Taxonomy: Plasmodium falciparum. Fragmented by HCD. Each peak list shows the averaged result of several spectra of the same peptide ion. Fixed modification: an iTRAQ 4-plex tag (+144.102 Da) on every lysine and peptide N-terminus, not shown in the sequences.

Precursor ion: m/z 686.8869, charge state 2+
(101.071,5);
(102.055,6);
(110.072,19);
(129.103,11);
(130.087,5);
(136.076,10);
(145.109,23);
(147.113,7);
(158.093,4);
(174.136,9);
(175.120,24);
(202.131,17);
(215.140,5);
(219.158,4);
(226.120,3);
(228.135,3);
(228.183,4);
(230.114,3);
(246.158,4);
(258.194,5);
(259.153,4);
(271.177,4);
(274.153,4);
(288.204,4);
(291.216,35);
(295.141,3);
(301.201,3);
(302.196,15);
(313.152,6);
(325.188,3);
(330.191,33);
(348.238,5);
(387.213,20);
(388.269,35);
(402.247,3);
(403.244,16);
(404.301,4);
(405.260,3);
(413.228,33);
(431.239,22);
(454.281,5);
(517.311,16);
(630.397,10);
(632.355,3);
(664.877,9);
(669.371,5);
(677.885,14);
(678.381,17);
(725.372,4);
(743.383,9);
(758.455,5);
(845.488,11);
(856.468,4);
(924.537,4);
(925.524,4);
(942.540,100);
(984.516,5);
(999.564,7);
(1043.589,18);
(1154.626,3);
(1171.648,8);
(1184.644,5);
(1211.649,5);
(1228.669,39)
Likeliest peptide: GQTPSQIGATLR
P(correct): 99%
Other possibilities: n/a
Modified residues: only the fixed ones
Chemical formula: C55[13C]3H101N18[15N]O19
Theoretical neutral mass: 1371.7592 Da
Explained intensity: 61%
Order taken from the database: G8-T10
Labelled peaks: y1 175.120; y2 288.204; y5 517.311; y6 630.397; y7 758.455; y8 845.488; y9 942.540; y10 1043.589; y11 1171.648; b1 202.131; b2 330.191; b3 431.239; b6 743.383; b7 856.468; y1-NH3 158.093; y2-NH3 271.177; y9-H2O 924.537; y11-NH3 1154.626; b3-H2O 413.228; b6-H2O 725.372; a1 174.136; a2 302.196; a3 403.244; precursor-H2O++ 677.885; precursor-NH3++ 678.381; internal TL 215.140; internal QT 230.114; internal PSQ-H2O 295.141; internal PSQ 313.152; Q immonium 101.071; intact tag 145.109